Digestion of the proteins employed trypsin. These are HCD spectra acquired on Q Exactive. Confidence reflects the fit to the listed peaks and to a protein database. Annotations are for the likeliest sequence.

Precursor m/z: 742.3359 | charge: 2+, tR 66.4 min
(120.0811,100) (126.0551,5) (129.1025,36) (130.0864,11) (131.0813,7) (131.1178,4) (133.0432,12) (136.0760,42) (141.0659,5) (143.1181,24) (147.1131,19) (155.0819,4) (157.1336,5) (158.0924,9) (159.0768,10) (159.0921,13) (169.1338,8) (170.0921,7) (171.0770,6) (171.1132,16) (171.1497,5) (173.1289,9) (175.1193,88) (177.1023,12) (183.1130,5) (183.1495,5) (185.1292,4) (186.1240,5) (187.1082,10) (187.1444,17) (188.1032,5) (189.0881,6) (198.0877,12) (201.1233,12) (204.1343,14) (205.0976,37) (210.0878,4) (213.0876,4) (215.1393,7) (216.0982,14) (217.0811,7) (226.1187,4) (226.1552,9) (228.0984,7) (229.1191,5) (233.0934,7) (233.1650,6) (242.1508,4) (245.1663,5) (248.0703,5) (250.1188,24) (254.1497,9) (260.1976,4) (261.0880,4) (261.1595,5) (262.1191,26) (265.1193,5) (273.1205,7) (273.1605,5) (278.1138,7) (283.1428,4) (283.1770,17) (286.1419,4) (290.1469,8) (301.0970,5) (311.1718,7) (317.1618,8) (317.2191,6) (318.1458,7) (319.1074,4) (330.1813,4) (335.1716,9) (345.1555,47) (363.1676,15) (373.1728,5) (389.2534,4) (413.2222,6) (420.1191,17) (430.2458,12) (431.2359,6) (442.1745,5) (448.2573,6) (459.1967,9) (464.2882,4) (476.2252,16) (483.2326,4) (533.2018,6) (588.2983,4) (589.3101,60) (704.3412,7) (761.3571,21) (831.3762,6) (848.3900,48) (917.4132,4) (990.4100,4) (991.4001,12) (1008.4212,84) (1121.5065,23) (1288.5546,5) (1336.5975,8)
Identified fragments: [(120.08, "imm(F)"), (131.08, "internal GT-CO"), (133.04, "imm(C(cam))"), (141.07, "internal GT-H2O"), (158.09, "y(1)-NH3+"), (159.08, "internal GT"), (159.09, "imm(W)"), (175.12, "y(1)+"), (177.10, "a(2)+"), (187.14, "internal TI-CO"), (198.09, "internal GGT-H2O"), (201.12, "internal DI-CO"), (205.10, "b(2)+"), (215.14, "internal TI"), (216.10, "internal GGT"), (229.12, "internal DI"), (248.07, "internal C(cam)S"), (262.12, "b(3)+"), (273.12, "y(2)-NH3+"), (286.14, "internal GDI"), (290.15, "y(2)+"), (335.17, "a(4)+"), (345.16, "b(4)-H2O+"), (363.17, "b(4)+"), (373.17, "internal SGDI"), (420.12, "internal C(cam)SGD"), (459.20, "y(3)-NH3+"), (476.23, "y(3)+"), (589.31, "y(4)+"), (704.34, "y(5)+"), (761.36, "y(6)+"), (848.39, "y(7)+"), (990.41, "y(8)-H2O+"), (991.40, "y(8)-NH3+"), (1008.42, "y(8)+"), (1121.51, "y(9)+"), (1336.60, "y(12)+")]
Candidate: FGGTIC(cam)SGDIWDR
Confidence: 0.99
PTMs: carbamidomethylation on C6
Share of listed intensity explained: 61%
Backbone bonds with an ion: 12 of 12
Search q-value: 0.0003
Precursor neutral mass: 1482.657 Da
Order not fixed by the main ion series: none